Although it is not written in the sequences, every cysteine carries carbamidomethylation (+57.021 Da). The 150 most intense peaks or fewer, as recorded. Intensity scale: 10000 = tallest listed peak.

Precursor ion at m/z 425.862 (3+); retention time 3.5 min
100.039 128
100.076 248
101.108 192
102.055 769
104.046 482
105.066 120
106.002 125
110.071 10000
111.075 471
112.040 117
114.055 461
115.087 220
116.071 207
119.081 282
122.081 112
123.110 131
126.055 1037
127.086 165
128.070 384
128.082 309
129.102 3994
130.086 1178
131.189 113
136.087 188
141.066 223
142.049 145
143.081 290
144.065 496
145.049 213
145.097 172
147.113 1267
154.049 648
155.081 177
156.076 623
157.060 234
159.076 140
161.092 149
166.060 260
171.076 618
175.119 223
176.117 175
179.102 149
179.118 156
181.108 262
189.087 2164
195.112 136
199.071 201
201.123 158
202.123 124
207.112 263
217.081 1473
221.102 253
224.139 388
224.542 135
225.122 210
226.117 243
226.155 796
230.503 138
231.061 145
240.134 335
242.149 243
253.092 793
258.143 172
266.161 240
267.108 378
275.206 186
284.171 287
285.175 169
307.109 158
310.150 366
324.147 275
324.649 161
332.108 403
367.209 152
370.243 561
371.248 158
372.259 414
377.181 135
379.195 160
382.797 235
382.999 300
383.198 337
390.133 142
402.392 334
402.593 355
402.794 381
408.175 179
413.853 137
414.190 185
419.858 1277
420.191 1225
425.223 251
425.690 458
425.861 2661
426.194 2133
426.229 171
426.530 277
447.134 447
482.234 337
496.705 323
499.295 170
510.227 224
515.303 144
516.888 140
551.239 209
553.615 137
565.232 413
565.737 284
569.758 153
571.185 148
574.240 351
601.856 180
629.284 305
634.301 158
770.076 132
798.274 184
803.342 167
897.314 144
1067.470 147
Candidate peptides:
1) HDKEHSEEHK [almost certain, 99%]
Mods: none
Calculated mass: 1274.5640 Da
Explained intensity: 52%
Protein: BMA-NLP-16, isoform c (Bma-nlp-16, A0A1I9G1J4)
Position in protein: 199-208
Measured neutral mass: 1274.564 Da
Marked peaks:
101.108,imm. K
102.055,imm. E
110.071,imm. H
111.075,imm. H iso1
129.102,y1-H2O
130.086,y1-NH3
147.113,y1
207.112,y3++
253.092,b2
266.161,y2-H2O
284.171,y2
324.147,b5++
324.649,b5++ iso1
419.858,p-H2O+++
420.191,p-H2O+++ iso1
425.861,p+++
426.194,p+++ iso1
426.530,p+++ iso2
482.234,a4
496.705,b8++
510.227,b4
565.232,b9++
565.737,b9++ iso1
569.758,y9++
629.284,y5

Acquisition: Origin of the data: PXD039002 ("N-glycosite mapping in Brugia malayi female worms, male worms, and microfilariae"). The analysed material came from Brugia malayi. Experimental condition: material: whole worms; time: adult male; treatment: PNGase F deglycosylation in 18O water; extract: total tryptic peptides (no enrichment). enzyme=trypsin. Recorded on Q Exactive.